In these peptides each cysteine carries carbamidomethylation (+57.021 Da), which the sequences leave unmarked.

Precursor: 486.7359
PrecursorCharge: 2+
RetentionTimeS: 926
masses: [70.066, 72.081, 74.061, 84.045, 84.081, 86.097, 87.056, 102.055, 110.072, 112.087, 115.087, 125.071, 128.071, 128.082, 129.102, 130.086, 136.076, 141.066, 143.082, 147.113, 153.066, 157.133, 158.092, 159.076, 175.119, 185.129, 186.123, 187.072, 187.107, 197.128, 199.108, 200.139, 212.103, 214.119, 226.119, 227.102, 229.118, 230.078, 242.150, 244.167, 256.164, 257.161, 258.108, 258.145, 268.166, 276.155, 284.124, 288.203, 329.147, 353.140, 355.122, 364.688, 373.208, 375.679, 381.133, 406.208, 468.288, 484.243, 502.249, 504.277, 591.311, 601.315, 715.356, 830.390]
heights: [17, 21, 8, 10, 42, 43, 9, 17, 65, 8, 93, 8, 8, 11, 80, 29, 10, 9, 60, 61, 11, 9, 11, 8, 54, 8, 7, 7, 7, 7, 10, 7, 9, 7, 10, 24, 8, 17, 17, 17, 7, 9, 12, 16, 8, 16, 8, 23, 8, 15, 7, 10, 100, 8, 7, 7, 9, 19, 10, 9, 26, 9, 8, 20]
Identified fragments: 147.113 -> y1 +K, 276.155 -> y2 +E, 373.208 -> y3 +P, 502.249 -> y4 +E, 601.315 -> y5 +V, 715.356 -> y6 +N, 830.390 -> y7 +D, 143.082 -> b2 +AA, 258.108 -> b3 +D, 129.102 -> y1-H2O, 130.086 -> y1-NH3, 258.145 -> y2-H2O, 484.243 -> y4-H2O, 125.071 -> b2-H2O, 355.122 -> b4-NH3, 115.087 -> a2, 159.076 -> int(AD-CO), 186.123 -> int(NV-CO), 187.072 -> int(AD), 199.108 -> int(EP-CO), 214.119 -> int(NV), 227.102 -> int(EP), 229.118 -> int(VE), 230.078 -> int(DN), 329.147 -> int(DNV), 70.066 -> imm(P), 72.081 -> imm(V), 84.045 -> imm(E-H2O), 84.081 -> imm(K-NH3), 87.056 -> imm(N), 102.055 -> imm(E)
Proposed sequence: AADNVEPEK, probability 0.99
Modifications: none | Chemical formula: C40H65N11O17 | Theoretical neutral mass: 971.4560 Da | Precursor error: +1.3 ppm | Share of listed intensity explained: 61% | Bonds covered: 7 of 8 | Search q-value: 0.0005 | Protein's organism: Caenorhabditis elegans | Observed mass: 971.457 Da

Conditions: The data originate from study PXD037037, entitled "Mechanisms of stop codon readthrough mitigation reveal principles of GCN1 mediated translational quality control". Species listed for the study: Caenorhabditis elegans and Homo sapiens. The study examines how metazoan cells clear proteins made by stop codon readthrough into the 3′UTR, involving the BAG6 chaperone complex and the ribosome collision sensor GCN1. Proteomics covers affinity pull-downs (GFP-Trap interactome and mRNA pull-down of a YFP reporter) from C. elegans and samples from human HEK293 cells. Protease used: trypsin. Acquired on Q Exactive HF with HCD.